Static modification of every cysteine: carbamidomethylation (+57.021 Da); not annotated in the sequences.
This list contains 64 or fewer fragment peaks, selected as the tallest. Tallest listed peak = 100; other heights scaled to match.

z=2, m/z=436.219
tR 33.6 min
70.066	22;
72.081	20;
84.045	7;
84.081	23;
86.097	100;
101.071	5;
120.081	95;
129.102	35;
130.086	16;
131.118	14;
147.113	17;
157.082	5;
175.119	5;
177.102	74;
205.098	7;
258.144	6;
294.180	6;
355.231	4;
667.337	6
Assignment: GFGAGSTFK - 90%
Formula: C40H58N10O12; Theoretical neutral mass: 870.4236 Da; Cleavages seen: 3 of 8; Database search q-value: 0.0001; Neutral mass: 870.423 Da
Explained peaks: 120.081 (immonium F), 177.102 (a2), 129.102 (y1-H2O), 84.081 (immonium K-NH3), 147.113 (y1), 130.086 (y1-NH3), 205.098 (b2), 294.180 (y2), 667.337 (y7)

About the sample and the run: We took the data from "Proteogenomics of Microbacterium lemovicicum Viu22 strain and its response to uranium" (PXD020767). Organism of origin: Microbacterium sp. LEw-1055. The sample: strain: Viu22. The digestion used trypsin. Instrument used: Q Exactive HF.